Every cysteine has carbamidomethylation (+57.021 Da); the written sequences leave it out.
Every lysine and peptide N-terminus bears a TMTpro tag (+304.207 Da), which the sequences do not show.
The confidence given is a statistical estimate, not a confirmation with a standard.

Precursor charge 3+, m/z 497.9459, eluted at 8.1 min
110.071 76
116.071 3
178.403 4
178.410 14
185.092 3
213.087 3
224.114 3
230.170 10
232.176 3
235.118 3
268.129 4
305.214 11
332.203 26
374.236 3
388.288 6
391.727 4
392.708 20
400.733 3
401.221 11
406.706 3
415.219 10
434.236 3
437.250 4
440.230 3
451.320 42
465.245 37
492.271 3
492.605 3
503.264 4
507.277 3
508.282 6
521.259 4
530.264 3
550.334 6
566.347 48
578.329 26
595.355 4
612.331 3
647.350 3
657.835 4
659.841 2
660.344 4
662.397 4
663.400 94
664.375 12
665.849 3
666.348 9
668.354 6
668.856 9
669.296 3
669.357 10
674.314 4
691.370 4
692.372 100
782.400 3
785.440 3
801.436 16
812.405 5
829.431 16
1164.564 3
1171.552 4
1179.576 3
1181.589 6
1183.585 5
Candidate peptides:
- CLNHPDK: 99%
Modified residues: only the fixed ones; Chemical formula: C52[13C]14H108N14[15N]4O18S; Precursor error: -0.1 ppm; Explained intensity: 73%; Cleavages seen: 6 of 6; Species: Homo sapiens; Termini: one end was not made by the enzyme; Residues whose order the peaks leave open: none
Identified fragments:
y1	451.32
y2	566.35
y3	663.40
y3^2	332.20
y4^2	400.73
b1	465.25
b2	578.33
b3	692.37
b4	829.43
b4^2	415.22
b6^2	521.26
y4-H2O^2	391.73
b4-NH3	812.41
b4-NH3^2	406.71
a1	437.25
a2	550.33
a3	664.38
a4	801.44
parent-NH3^3	492.27
int(PD-CO)	185.09
int(PD)	213.09
int(HP)	235.12
H immonium	110.07
tag ion	305.21
parent-NH3^3 iso1	492.61

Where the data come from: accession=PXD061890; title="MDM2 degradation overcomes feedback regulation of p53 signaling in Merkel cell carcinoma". The sample was sourced from Homo sapiens. Peptides were generated by digestion with trypsin. Recorded with HCD fragmentation (instrument: Orbitrap Fusion Lumos).